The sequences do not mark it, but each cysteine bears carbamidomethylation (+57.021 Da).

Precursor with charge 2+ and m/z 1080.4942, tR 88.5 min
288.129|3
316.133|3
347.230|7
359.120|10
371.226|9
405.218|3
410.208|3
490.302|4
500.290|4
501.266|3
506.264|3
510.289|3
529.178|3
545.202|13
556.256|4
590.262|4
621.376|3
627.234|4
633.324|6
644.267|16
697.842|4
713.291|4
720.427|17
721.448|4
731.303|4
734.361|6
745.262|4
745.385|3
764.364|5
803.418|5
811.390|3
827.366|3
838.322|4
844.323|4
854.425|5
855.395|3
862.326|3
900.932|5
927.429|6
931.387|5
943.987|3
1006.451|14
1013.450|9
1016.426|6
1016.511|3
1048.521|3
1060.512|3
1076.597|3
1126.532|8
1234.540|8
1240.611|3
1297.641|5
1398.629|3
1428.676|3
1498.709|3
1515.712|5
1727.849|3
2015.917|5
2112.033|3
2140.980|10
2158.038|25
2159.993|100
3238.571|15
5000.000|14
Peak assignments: 811.390 (y7+), 1013.450 (y9+ +SD), 1126.532 (y10+ +I), 359.120 (b3+ +DNE), 545.202 (b4+ +W), 644.267 (b5+ +V), 731.303 (b6+ +S), 1234.540 (b11+), 371.226 (y3-H2O+), 627.234 (b5-NH3+), 713.291 (b6-H2O+), 1016.426 (b9-H2O+)
Top hit: DNEWVSM(+15.99)GVISDGSYDIEK, highly likely, 90%
Elemental formula: C92H138N22O36S; Calculated monoisotopic mass: 2158.9365 Da; Precursor error: +17.3 ppm; Explained intensity: 20%; Backbone bonds with an ion: 8 of 18; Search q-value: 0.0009; Neutral mass: 2158.974 Da; Order taken from the database: D1-E3, M7-V9, G13-K19

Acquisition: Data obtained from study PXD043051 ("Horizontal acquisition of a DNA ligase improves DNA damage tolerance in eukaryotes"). Sample origin: Adineta vaga. Recorded for this sample: material: whole animal soluble protein extract. The proteins had been digested by trypsin. Instrument = timsTOF Pro.